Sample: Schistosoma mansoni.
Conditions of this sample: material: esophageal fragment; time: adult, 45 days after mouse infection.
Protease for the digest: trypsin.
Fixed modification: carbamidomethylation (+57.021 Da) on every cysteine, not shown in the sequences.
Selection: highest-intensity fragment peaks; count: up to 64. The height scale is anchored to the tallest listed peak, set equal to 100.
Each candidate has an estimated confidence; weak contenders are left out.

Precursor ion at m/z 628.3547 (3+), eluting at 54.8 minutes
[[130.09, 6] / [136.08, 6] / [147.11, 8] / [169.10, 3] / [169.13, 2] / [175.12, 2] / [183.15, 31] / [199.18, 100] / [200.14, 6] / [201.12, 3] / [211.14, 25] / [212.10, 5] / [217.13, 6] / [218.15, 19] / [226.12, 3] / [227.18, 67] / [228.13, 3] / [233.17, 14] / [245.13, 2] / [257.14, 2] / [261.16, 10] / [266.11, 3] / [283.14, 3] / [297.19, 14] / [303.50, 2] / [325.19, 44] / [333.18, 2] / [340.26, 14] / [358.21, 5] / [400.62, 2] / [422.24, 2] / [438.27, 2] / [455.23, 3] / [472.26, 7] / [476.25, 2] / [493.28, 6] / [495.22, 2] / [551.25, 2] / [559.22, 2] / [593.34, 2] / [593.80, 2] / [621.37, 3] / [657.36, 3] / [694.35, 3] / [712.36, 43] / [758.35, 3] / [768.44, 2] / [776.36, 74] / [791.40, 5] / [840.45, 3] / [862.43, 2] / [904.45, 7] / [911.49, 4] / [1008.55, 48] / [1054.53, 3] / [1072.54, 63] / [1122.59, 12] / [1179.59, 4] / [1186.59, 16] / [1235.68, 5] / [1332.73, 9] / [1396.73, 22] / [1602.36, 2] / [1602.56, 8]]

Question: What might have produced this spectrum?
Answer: LILFPLNPAKPQAM(+15.99)DAK
Chance of being right: 99%

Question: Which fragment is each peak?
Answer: 130.09 = y1-17, 147.11 = y1, 169.10 = internal PA, 183.15 = internal PL-28, 199.18 = a2, 200.14 = y2-18, 201.12 = y2-17, 211.14 = internal PL, 212.10 = internal NP, 217.13 = internal FP-28, 218.15 = y2, 226.12 = internal PQ, 227.18 = b2, 228.13 = internal LN, 233.17 = internal LF-28, 245.13 = internal FP, 261.16 = internal LF, 283.14 = internal NPA, 297.19 = internal PAK, 325.19 = internal PLN, 333.18 = y3, 340.26 = b3, 358.21 = internal LFP, 422.24 = internal PLNP, 472.26 = internal FPLN, 493.28 = internal PLNPA, 551.25 = y5, 559.22 = internal PQAM(+15.99)D, 593.34 = internal PAKPQA, 593.80 = y11^2, 621.37 = internal PLNPAK, 712.36 = y7-64, 758.35 = y7-18, 776.36 = y7, 840.45 = y8-64, 904.45 = y8, 911.49 = y9-64, 1008.55 = y10-64, 1054.53 = y10-18, 1072.54 = y10, 1122.59 = y11-64, 1186.59 = y11, 1235.68 = y12-64, 1332.73 = y13-64, 1396.73 = y13

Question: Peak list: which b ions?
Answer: b2 and b3.

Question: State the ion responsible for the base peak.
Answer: For m/z 199.18, the assignment is a2: the first 2 residues (LI), charge 1+, minus CO.